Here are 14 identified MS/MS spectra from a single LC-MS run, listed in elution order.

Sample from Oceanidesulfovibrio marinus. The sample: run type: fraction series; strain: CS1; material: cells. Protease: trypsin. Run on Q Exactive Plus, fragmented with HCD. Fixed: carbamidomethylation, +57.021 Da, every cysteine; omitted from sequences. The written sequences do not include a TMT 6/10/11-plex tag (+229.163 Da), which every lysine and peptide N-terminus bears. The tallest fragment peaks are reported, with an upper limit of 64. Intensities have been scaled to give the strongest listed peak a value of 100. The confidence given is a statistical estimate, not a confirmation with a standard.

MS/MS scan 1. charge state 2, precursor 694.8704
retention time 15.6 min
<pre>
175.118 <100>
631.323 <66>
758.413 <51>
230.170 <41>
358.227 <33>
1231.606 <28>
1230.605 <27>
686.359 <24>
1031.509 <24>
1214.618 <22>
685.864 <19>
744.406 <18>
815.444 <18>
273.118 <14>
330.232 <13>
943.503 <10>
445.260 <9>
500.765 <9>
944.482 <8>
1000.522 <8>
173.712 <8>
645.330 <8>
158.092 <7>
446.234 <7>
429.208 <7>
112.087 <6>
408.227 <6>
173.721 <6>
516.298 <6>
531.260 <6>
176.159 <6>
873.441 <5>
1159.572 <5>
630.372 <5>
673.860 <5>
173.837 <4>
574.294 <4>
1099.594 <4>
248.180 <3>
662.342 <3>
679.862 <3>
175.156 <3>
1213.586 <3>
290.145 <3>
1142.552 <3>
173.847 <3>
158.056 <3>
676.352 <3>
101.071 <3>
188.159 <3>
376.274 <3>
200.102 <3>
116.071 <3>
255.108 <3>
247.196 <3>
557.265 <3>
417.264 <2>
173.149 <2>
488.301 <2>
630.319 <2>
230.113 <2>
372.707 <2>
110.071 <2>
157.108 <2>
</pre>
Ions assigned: [(175.118, "y1"), (290.145, "y2"), (446.234, "y4"), (574.294, "y5"), (645.330, "y6"), (758.413, "y7"), (873.441, "y8"), (944.482, "y9"), (1031.509, "y10"), (358.227, "b1"), (445.260, "b2"), (516.298, "b3"), (631.323, "b4"), (744.406, "b5"), (815.444, "b6"), (943.503, "b7"), (1000.522, "b8"), (1099.594, "b9"), (1214.618, "b10"), (157.108, "y1-H2O"), (158.092, "y1-NH3"), (273.118, "y2-NH3"), (429.208, "y4-NH3"), (557.265, "y5-NH3"), (330.232, "a1"), (417.264, "a2"), (488.301, "a3"), (685.864, "p-H2O²⁺"), (686.359, "p-NH3²⁺"), (200.102, "int AQ"), (101.071, "imm. Q"), (112.087, "imm. R-NH3"), (230.170, "tag ion")]
Candidate sequences:
#1 QSADIAQGVDR - 99%
Explained intensity: 77%

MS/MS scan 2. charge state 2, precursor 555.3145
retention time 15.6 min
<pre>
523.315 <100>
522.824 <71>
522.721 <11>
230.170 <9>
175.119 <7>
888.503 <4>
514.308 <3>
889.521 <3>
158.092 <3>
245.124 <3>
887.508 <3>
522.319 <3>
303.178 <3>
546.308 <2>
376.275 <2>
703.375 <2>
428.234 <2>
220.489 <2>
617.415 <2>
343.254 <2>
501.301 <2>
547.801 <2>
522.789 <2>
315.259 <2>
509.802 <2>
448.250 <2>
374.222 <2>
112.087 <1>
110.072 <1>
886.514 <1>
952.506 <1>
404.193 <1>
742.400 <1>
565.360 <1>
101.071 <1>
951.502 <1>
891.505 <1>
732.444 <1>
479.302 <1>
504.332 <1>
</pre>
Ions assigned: [(175.119, "y1"), (448.250, "y4"), (343.254, "b1"), (158.092, "y1-NH3"), (245.124, "y2-NH3"), (703.375, "y7-CH4SO"), (315.259, "a1"), (523.315, "p-CH4SO²⁺"), (546.308, "p-H2O²⁺"), (112.087, "imm. R-NH3"), (230.170, "tag ion")]
Candidate sequences:
#1 LAM[+15.9949]TSVSR - 90%
Explained intensity: 50%

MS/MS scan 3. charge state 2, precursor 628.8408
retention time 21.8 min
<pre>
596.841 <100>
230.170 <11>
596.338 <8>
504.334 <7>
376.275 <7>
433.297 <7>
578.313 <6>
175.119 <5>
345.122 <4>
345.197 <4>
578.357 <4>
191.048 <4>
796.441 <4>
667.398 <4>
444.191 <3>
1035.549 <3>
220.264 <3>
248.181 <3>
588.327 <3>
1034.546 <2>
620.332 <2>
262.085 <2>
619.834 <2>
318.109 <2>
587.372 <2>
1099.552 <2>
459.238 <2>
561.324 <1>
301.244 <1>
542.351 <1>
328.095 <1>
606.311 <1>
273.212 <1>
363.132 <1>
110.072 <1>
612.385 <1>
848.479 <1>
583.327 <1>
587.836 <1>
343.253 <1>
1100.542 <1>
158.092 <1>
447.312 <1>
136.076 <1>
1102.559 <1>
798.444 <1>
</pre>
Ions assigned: [(376.275, "y1"), (447.312, "y2"), (504.334, "y3"), (798.444, "y5"), (345.197, "b1"), (459.238, "b2"), (606.311, "b3"), (587.372, "y4-CH4SO"), (848.479, "y6-CH4SO"), (578.313, "a3"), (596.841, "p-CH4SO²⁺"), (619.834, "p-H2O²⁺"), (620.332, "p-NH3²⁺"), (230.170, "tag ion")]
Candidate sequences:
#1 DNFM[+15.9949]GAK - 90%
Explained intensity: 65%

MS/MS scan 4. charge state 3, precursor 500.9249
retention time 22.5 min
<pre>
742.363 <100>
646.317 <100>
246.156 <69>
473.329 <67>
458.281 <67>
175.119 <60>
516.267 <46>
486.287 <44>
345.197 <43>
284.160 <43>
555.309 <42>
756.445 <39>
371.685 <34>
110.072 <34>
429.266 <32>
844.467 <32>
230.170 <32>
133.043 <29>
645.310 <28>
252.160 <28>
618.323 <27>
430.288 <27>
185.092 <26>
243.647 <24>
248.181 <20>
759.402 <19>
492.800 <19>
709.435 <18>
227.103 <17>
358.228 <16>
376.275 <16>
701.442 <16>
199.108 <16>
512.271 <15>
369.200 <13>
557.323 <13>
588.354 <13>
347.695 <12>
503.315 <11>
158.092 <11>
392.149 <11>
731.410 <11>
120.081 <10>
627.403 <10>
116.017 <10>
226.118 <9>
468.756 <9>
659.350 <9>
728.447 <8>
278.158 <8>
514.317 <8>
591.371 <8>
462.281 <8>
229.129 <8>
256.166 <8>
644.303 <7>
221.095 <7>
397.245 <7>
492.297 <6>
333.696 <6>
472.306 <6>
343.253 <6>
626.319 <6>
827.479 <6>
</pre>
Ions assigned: [(175.119, "y1"), (369.200, "y3"), (516.267, "y4"), (645.310, "y5"), (742.363, "y6"), (371.685, "y6²⁺"), (358.228, "b1"), (429.266, "b2"), (486.287, "b3"), (646.317, "b4"), (759.402, "b5"), (158.092, "y1-NH3"), (618.323, "a4"), (731.410, "a5"), (110.072, "imm. H"), (120.081, "imm. F"), (133.043, "imm. C(cam)"), (230.170, "tag ion")]
Candidate sequences:
#1 QAGCLPEFGHR - 99%
Explained intensity: 43%

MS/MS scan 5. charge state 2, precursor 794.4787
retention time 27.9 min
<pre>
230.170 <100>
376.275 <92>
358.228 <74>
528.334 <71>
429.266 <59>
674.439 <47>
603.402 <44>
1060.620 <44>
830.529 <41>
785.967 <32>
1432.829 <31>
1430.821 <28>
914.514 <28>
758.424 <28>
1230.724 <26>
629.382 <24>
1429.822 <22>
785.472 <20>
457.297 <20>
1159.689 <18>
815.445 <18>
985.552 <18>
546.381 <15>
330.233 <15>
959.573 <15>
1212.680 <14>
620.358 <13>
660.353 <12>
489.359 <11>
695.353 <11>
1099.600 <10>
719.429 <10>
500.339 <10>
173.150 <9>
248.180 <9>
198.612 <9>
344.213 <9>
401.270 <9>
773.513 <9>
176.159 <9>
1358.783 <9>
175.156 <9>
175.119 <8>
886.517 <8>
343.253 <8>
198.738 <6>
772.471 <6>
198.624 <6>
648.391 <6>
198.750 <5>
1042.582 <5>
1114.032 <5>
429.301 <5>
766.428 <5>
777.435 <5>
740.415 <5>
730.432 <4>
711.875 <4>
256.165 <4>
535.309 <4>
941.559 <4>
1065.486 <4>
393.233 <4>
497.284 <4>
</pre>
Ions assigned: [(376.275, "y1"), (489.359, "y2"), (546.381, "y3"), (603.402, "y4"), (674.439, "y5"), (773.513, "y6"), (830.529, "y7"), (959.573, "y8"), (1060.620, "y9"), (1159.689, "y10"), (1230.724, "y11"), (358.228, "b1"), (429.266, "b2"), (528.334, "b3"), (629.382, "b4"), (758.424, "b5"), (815.445, "b6"), (914.514, "b7"), (985.552, "b8"), (1042.582, "b9"), (1099.600, "b10"), (1212.680, "b11"), (941.559, "y8-H2O"), (740.415, "b5-H2O"), (330.233, "a1"), (401.270, "a2"), (500.339, "a3"), (730.432, "a5"), (886.517, "a7"), (785.472, "p-H2O²⁺"), (785.967, "p-NH3²⁺"), (230.170, "tag ion")]
Candidate sequences:
#1 QAVTEGVAGGIK - 99%
Explained intensity: 75%

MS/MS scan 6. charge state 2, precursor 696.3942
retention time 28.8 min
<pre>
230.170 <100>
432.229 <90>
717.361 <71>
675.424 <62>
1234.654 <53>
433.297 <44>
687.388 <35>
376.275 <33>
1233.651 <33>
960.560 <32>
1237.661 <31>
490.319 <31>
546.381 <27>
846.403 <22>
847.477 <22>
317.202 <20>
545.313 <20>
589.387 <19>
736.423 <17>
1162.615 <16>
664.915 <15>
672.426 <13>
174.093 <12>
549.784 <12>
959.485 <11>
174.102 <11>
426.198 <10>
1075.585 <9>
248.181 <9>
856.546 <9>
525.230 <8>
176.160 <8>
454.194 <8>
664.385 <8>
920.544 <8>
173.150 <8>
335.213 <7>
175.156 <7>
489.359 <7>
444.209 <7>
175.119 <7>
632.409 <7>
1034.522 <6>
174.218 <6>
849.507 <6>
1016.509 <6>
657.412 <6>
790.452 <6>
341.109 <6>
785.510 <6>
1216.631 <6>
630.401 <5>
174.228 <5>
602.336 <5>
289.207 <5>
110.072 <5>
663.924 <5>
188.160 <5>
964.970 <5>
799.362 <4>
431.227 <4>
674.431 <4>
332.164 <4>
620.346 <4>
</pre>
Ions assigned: [(376.275, "y1"), (433.297, "y2"), (546.381, "y3"), (675.424, "y4"), (790.452, "y5"), (847.477, "y6"), (960.560, "y7"), (1075.585, "y8"), (317.202, "b1"), (432.229, "b2"), (545.313, "b3"), (602.336, "b4"), (717.361, "b5"), (846.403, "b6"), (959.485, "b7"), (1016.509, "b8"), (657.412, "y4-H2O"), (289.207, "a1"), (687.388, "p-H2O²⁺"), (230.170, "tag ion")]
Candidate sequences:
#1 SDLGDELGK - 99%
Explained intensity: 57%

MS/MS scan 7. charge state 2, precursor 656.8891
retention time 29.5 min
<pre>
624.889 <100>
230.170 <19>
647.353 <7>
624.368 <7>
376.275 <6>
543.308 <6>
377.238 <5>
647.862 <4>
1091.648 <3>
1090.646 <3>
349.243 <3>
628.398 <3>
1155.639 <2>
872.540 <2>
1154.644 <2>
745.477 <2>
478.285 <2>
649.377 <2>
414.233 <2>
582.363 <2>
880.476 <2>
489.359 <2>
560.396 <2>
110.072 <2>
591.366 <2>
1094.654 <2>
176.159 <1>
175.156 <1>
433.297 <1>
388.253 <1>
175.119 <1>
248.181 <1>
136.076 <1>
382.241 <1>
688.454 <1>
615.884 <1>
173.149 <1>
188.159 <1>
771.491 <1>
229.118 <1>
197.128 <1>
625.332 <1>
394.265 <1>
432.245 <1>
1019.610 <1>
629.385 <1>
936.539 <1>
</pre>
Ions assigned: [(376.275, "y1"), (489.359, "y2"), (560.396, "y3"), (688.454, "y4"), (936.539, "y6"), (377.238, "b1"), (478.285, "b2"), (771.491, "y5-CH4SO"), (872.540, "y6-CH4SO"), (349.243, "a1"), (624.889, "p-CH4SO²⁺"), (230.170, "tag ion")]
Candidate sequences:
#1 FTM[+15.9949]QALK - 90%
Explained intensity: 66%

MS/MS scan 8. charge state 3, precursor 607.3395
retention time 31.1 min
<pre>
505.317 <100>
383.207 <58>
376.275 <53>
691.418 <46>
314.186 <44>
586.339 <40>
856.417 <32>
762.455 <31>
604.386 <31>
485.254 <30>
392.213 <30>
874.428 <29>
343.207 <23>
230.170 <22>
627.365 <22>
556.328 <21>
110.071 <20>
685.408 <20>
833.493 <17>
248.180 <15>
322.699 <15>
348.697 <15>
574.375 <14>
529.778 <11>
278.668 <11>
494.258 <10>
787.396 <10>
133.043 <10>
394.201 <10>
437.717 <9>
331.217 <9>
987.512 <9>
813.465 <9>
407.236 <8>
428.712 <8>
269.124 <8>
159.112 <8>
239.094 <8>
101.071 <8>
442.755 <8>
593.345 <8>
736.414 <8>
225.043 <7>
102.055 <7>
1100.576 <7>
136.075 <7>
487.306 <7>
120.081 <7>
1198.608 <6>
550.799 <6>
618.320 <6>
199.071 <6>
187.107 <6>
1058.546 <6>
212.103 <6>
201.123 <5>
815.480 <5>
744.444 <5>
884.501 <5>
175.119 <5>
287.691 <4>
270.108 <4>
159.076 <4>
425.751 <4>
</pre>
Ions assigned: [(376.275, "y1"), (505.317, "y2"), (604.386, "y3"), (691.418, "y4"), (762.455, "y5"), (833.493, "y6"), (331.217, "b1"), (556.328, "b3"), (627.365, "b4"), (787.396, "b5"), (874.428, "b6"), (987.512, "b7"), (1058.546, "b8"), (487.306, "y2-H2O"), (744.444, "y5-H2O"), (815.480, "y6-H2O"), (856.417, "b6-H2O"), (1198.608, "b10-H2O"), (159.076, "int AS"), (159.112, "int SV-CO"), (187.107, "int SV"), (201.123, "int SL"), (101.071, "imm. Q"), (102.055, "imm. E"), (133.043, "imm. C(cam)"), (230.170, "tag ion")]
Candidate sequences:
#1 TPQACSLAASVEK - 99%
Explained intensity: 50%

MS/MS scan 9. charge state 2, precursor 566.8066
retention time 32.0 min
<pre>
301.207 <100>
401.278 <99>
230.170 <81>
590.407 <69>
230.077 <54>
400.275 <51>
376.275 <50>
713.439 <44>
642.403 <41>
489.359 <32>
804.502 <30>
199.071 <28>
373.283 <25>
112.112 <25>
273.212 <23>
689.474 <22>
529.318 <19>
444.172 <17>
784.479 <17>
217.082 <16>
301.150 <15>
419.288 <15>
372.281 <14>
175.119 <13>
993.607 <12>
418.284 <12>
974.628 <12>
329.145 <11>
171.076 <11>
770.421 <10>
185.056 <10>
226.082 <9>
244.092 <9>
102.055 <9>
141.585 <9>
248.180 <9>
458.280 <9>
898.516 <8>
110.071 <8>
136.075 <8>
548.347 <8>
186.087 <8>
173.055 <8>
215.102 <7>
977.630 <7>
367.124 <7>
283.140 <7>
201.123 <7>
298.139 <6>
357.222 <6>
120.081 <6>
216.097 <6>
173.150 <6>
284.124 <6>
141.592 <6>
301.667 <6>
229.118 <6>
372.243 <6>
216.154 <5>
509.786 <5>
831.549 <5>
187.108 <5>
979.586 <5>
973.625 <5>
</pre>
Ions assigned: [(458.280, "b2"), (529.318, "b3"), (642.403, "b4"), (713.439, "b5"), (784.479, "b6"), (898.516, "b7"), (217.082, "y2-H2O"), (102.055, "imm. E"), (230.170, "tag ion")]
Candidate sequences:
#1 IDALAANES - 90%
Explained intensity: 20%

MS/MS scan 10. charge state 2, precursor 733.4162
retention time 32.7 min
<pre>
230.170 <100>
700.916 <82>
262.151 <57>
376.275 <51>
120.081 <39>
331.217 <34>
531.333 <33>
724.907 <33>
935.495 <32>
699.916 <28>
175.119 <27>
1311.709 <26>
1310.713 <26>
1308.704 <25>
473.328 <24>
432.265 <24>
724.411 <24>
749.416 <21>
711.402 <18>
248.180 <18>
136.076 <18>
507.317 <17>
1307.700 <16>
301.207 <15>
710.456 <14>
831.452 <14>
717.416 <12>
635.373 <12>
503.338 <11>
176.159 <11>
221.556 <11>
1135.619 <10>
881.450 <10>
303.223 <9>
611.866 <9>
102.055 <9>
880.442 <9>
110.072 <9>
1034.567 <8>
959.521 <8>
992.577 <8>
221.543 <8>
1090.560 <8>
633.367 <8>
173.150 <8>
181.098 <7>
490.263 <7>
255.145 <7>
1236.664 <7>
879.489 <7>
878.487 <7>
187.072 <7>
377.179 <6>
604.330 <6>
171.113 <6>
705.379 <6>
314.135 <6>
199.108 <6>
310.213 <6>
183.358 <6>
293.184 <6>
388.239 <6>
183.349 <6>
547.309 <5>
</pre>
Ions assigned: [(376.275, "y1"), (507.317, "y2"), (635.373, "y3"), (749.416, "y4"), (935.495, "y5"), (1034.567, "y6"), (1135.619, "y7"), (331.217, "b1"), (432.265, "b2"), (531.333, "b3"), (717.416, "b4"), (831.452, "b5"), (959.521, "b6"), (1090.560, "b7"), (303.223, "a1"), (503.338, "a3"), (724.411, "p-H2O²⁺"), (724.907, "p-NH3²⁺"), (230.170, "tag ion")]
Candidate sequences:
#1 TTVWNQMK - 99%
Explained intensity: 41%

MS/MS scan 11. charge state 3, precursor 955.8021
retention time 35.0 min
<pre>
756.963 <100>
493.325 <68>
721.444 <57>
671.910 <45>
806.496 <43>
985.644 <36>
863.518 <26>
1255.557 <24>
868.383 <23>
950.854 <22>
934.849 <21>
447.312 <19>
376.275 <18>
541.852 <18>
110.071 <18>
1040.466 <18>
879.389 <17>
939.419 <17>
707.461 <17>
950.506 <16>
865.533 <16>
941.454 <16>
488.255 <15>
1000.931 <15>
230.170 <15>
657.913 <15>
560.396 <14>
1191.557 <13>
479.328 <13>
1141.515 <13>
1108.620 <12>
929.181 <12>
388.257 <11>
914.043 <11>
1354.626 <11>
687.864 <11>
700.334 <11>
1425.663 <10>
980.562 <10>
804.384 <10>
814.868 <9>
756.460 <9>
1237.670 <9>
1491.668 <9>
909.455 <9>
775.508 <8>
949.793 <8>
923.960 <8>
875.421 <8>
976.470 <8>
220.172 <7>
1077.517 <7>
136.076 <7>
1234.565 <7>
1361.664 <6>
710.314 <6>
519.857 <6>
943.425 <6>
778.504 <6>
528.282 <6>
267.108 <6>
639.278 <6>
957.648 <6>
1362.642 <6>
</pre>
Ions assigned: [(376.275, "y1"), (447.312, "y2"), (560.396, "y3"), (707.461, "y4"), (778.504, "y5"), (865.533, "y6"), (980.562, "y7"), (1108.620, "y8"), (1237.670, "y9"), (687.864, "y10²⁺"), (488.255, "b2"), (700.334, "b4"), (1234.565, "b8"), (1491.668, "b10"), (814.868, "b11²⁺"), (879.389, "b12²⁺"), (943.425, "b13²⁺"), (1000.931, "b14²⁺"), (949.793, "p-H2O³⁺"), (110.071, "imm. H"), (136.076, "imm. Y"), (230.170, "tag ion")]
Candidate sequences:
#1 EEPDLEYEQEHEQDSAFLAK - 99%
Explained intensity: 26%
Probably mixed in: STKPLPPYVAVNTTAGTASEM[+15.9949]TR, charge 3, m/z 956.19; its peaks: y5 639.278, y6 710.314, b3 775.508, y8 868.383, y9 939.419, b5 985.644, y10 1040.466, y11 1141.515, y12 1255.557, y13 1354.626, y14 1425.663

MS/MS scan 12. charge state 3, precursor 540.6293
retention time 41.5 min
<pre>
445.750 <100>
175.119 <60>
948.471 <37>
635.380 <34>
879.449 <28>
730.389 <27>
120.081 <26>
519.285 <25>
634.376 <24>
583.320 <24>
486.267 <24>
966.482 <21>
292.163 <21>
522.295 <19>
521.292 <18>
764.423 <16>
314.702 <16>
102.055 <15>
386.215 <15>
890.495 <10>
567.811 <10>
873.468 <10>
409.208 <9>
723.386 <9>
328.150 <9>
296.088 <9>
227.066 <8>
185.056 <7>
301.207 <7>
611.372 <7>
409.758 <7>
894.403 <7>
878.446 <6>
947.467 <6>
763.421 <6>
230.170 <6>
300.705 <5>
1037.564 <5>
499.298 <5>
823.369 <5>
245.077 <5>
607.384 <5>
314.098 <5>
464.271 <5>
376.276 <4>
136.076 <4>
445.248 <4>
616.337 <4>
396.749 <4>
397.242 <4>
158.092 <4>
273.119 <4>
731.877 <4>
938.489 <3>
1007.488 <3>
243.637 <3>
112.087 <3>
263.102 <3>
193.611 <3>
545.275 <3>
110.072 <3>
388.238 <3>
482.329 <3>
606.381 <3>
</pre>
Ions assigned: [(175.119, "y1"), (486.267, "y4"), (243.637, "y4²⁺"), (583.320, "y5"), (292.163, "y5²⁺"), (730.389, "y6"), (314.702, "b3²⁺"), (388.238, "b4²⁺"), (890.495, "b5"), (445.750, "b5²⁺"), (1037.564, "b6"), (519.285, "b6²⁺"), (567.811, "b7²⁺"), (616.337, "b8²⁺"), (723.386, "b10²⁺"), (158.092, "y1-NH3"), (273.119, "y2-NH3"), (482.329, "b2-NH3"), (611.372, "b3-NH3"), (873.468, "b5-NH3"), (263.102, "int FD"), (409.208, "int PPVD"), (102.055, "imm. E"), (112.087, "imm. R-NH3"), (120.081, "imm. F"), (230.170, "tag ion")]
Candidate sequences:
#1 RIEFDFPPVDR - 99%
Explained intensity: 54%

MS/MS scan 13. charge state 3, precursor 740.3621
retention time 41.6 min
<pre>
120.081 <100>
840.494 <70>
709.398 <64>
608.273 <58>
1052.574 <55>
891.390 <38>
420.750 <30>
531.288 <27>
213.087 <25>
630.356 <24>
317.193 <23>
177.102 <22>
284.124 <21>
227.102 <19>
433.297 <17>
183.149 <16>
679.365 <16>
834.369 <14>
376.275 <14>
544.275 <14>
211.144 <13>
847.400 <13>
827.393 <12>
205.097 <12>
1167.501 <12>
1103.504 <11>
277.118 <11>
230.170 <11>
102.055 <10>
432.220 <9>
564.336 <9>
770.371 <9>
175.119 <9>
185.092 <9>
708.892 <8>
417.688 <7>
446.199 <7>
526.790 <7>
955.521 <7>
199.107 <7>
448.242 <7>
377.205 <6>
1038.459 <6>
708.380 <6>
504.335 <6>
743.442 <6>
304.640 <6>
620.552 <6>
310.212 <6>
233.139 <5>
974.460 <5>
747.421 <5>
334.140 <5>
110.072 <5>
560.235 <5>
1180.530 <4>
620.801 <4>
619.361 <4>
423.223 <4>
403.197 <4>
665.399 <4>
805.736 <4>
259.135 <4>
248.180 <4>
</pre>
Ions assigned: [(175.119, "y1"), (317.193, "y3"), (432.220, "y4"), (531.288, "y5"), (630.356, "y6"), (743.442, "y7"), (840.494, "y8"), (420.750, "y8²⁺"), (955.521, "y9"), (1052.574, "y10"), (526.790, "y10²⁺"), (377.205, "b1"), (448.242, "b2"), (608.273, "b3"), (834.369, "b5"), (891.390, "b6"), (1038.459, "b7"), (1167.501, "b8"), (544.275, "b3-CH4SO"), (770.371, "b5-CH4SO"), (827.393, "b6-CH4SO"), (974.460, "b7-CH4SO"), (1103.504, "b8-CH4SO"), (177.102, "int GF-CO"), (183.149, "int PL-CO"), (185.092, "int PD-CO"), (199.107, "int PE-CO"), (205.097, "int GF"), (211.144, "int PL"), (213.087, "int PD"), (227.102, "int PE"), (277.118, "int FE"), (284.124, "int PEG"), (310.212, "int PLV"), (334.140, "int EGF"), (423.223, "int PDPL"), (560.235, "int PEGFE"), (102.055, "imm. E"), (120.081, "imm. F"), (230.170, "tag ion")]
Candidate sequences:
#1 M[+15.9949]ACPEGFEPDPLVVDAAR - 99%
Explained intensity: 77%

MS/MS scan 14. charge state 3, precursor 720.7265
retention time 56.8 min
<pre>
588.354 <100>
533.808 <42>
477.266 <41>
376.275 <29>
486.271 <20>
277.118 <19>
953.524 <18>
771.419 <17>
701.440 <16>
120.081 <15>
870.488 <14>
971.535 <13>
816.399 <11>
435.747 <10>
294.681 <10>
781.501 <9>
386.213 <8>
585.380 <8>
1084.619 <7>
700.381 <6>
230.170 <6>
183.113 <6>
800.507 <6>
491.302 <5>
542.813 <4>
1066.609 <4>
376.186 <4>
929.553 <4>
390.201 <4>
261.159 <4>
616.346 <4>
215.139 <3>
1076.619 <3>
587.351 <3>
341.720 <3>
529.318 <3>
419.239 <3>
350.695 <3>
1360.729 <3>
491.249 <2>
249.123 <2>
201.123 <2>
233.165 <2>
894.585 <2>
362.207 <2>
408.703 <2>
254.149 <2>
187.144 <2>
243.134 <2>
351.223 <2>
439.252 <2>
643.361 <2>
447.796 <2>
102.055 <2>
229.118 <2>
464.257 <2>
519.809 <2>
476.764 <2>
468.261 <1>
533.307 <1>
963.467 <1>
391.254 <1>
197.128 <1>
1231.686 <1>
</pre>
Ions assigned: [(419.239, "y3"), (816.399, "y7"), (408.703, "y7²⁺"), (963.467, "y8"), (585.380, "b3"), (781.501, "b5"), (894.585, "b6"), (102.055, "imm. E"), (120.081, "imm. F"), (230.170, "tag ion")]
Candidate sequences:
#1 ELLPVLESSFPNGEPFR - 90%
Explained intensity: 11%
Probably mixed in: DLAGGGAVTIFEVLPDK, charge 3, m/z 720.75; its peaks: y1 376.275, y2 491.302, b3 529.318, y3 588.354, b5 643.361, b6 700.381, y4 701.440, b7 771.419, y5 800.507, b8 870.488, y6 929.553, b9 971.535, y7 1076.619, b10 1084.619, b11 1231.686, b12 1360.729